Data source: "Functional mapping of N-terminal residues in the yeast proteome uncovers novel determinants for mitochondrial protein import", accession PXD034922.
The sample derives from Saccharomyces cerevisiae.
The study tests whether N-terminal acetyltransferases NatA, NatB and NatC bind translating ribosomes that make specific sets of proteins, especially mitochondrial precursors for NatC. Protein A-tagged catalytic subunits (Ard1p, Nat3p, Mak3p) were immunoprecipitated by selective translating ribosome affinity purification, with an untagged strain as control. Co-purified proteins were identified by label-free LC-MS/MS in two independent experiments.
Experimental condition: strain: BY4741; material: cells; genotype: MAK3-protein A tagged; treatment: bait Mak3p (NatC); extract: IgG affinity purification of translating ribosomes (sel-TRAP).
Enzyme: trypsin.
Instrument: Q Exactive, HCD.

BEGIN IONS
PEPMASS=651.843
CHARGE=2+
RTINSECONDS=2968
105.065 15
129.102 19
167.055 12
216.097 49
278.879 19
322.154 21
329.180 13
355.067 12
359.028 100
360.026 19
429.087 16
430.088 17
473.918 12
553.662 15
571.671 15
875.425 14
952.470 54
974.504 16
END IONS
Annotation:
y7: 875.425
y8 +V: 974.504
b2 +SQ: 216.097
b3 +L: 329.180
Candidate: SQLVEGLQSWR (strong)
Modifications: none | Elemental formula: C57H91N17O18 | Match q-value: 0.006 | From protein: Phosphatidylserine decarboxylase proenzyme 2 (PSD2, P53037) | Residues: 691-701 | Species: Saccharomyces cerevisiae | Order not shown by the fragments: S1-Q2, E5-R11